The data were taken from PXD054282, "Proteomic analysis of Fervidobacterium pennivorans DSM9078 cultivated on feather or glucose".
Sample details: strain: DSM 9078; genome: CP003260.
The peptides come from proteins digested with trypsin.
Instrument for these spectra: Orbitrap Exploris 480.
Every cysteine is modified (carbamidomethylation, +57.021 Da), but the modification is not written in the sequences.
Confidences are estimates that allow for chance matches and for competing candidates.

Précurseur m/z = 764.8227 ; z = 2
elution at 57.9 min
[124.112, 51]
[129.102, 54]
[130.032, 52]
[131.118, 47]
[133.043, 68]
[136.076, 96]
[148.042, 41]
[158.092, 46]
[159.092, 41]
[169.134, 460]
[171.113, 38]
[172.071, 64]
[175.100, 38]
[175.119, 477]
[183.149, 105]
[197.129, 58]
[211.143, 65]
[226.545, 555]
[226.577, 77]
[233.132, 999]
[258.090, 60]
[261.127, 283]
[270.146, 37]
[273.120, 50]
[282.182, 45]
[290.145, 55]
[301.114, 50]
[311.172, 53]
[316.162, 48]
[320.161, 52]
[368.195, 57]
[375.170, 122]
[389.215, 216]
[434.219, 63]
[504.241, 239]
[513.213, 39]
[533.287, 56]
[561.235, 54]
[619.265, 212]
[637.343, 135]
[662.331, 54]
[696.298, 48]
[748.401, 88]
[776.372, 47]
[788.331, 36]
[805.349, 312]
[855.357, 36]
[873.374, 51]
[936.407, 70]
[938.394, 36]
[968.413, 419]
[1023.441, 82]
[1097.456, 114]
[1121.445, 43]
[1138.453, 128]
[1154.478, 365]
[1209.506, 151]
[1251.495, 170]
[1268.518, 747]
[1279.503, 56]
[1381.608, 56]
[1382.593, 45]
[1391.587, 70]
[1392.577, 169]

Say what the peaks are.
imm. Y: 136.076
y_1-NH3: 158.092
imm. W: 159.092
internal NG: 172.071
y_1: 175.119
b_2-CH4SO: 197.129
a_2: 233.132
b_2: 261.127
y_2-NH3: 273.120
y_2: 290.145
internal NGE: 301.114
b_3-CH4SO: 311.172
b_4-CH4SO: 368.195
b_3: 375.170
y_3: 389.215
y_4: 504.241
b_5: 561.235
y_5: 619.265
y_6: 805.349
y_7: 968.413
y_8: 1097.456
y_9: 1154.478
y_10-NH3: 1251.495
y_10: 1268.518
y_11: 1381.608

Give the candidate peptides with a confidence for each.
M[Oxidation]INGEYWDDVDR - almost certain, 99%

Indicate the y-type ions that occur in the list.
y1, y2, y3, y4, y5, y6, y7, y8, y9, y10 and y11.

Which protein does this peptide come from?
D-ornithine 4,5-aminomutase S subunit (Ferpe_1993, H9UEU8), residues 104 to 115.